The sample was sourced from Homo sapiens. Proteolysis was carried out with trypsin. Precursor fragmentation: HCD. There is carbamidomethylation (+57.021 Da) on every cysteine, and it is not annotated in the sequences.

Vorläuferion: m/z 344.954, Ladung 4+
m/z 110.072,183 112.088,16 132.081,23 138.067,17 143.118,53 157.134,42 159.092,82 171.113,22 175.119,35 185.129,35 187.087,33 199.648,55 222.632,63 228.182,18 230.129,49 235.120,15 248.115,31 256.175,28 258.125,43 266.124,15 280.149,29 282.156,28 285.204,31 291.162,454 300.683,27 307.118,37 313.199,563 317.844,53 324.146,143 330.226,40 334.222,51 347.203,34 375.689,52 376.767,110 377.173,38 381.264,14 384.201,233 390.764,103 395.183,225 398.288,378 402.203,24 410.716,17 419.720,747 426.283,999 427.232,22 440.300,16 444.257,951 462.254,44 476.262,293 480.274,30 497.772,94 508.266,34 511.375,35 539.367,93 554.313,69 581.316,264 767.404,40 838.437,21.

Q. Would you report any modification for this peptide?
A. Modifications to report: none.

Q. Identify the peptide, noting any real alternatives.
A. RVGIIAWHPTAR
Certainty: near certain

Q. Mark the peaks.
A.
110.07,H immonium
112.09,R-NH3 immonium
143.12,internal GI-CO
157.13,internal IA-CO
159.09,W immonium
171.11,internal GI
175.12,y1
185.13,internal IA
222.63,y4++
228.18,a2
230.13,internal AW-CO
235.12,internal HP
256.18,b2
258.13,internal AW
280.15,y7+++
282.16,y5-H2O++
285.20,a3
291.16,y5++
313.20,b3
317.84,y8+++
324.15,internal WH
347.20,y3
375.69,y6-NH3++
384.20,y6++
395.18,internal AWH
398.29,a4
410.72,y7-H2O++
419.72,y7++
426.28,b4
427.23,y4-NH3
444.26,y4
476.26,y8++
508.27,internal IAWH
511.38,a5
539.37,b5
581.32,y5
838.44,y7

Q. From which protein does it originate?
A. Coronin-1B (CORO1B, Q9BR76), residues 134 to 145.

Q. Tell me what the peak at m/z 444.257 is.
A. Identity of m/z 444.257: y4 - the last 4 residues (PTAR), charge 1+.